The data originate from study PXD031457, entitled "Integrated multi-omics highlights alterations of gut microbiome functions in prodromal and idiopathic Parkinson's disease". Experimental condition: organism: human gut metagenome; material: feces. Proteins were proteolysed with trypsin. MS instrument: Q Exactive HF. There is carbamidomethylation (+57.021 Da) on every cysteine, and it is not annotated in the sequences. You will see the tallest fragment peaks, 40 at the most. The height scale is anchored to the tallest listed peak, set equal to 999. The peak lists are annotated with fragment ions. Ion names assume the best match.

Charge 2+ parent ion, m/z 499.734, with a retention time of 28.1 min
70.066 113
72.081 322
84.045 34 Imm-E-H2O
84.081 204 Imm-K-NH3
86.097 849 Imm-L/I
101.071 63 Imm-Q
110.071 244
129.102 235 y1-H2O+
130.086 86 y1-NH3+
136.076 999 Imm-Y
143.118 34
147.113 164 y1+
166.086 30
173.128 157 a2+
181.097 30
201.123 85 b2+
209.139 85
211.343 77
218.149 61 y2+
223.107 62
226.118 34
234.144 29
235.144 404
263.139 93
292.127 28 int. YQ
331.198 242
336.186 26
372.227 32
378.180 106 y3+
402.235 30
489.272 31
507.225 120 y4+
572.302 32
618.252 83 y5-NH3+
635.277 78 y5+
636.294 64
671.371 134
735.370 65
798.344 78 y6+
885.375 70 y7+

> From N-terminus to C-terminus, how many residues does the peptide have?
Peptide length = 8 residues.

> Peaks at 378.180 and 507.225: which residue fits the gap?
The residue mass of glutamate (E) is 129.043, which matches the gap of 129.045.

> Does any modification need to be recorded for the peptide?
Nope.

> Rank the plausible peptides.
- LSYQECAK | secure

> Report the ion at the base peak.
Assignment for m/z 136.076: Imm-Y, i.e. the immonium ion of tyrosine.

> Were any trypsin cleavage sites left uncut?
Missed sites: 0.

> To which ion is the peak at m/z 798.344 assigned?
The annotation at m/z 798.344 is y6+, which stands for the last 6 residues (YQECAK), charge 1+.

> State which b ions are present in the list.
b2.